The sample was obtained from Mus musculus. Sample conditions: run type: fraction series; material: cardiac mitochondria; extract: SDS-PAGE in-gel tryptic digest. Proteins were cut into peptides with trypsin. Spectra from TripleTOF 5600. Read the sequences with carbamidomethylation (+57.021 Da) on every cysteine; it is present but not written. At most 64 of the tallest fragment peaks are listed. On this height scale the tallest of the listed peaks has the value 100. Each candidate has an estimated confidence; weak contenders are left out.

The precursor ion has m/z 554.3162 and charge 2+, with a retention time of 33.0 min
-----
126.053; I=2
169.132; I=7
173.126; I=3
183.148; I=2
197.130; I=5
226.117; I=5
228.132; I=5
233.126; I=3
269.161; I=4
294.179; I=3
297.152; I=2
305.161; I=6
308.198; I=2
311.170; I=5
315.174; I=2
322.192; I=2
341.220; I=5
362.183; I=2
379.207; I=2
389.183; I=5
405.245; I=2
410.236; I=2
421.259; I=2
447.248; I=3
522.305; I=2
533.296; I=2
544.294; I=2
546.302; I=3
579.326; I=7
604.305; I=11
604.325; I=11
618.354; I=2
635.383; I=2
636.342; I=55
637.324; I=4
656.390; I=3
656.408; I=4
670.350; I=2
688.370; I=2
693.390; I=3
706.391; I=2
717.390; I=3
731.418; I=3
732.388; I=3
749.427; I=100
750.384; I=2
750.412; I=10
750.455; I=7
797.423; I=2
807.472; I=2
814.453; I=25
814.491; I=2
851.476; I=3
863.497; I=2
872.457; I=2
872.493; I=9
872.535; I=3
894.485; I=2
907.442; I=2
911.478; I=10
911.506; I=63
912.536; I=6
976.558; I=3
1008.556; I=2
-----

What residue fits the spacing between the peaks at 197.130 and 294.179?
Subtraction gives 97.049, which matches the residue mass of proline (P) (97.053).

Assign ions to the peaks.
{"379.207": "y3 +FGR", "604.325": "y5 +PQ", "717.390": "y6 +L", "814.453": "y7 +P", "911.506": "y8 +P", "1008.556": "y9 +P", "197.130": "b2 +VP", "294.179": "b3 +P", "362.183": "y3-NH3", "797.423": "y7-NH3", "894.485": "y8-NH3", "169.132": "a2", "308.198": "internal PPL", "405.245": "internal PPPL"}

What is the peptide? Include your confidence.
* VPPPLPQFGR 99%

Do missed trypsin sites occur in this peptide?
Missed sites: 0.

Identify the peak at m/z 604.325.
At m/z 604.325 the ion is y5, which denotes the last 5 residues (PQFGR), charge 1+.

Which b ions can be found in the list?
b2 and b3.

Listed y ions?
y3, y5, y6, y7, y8 and y9.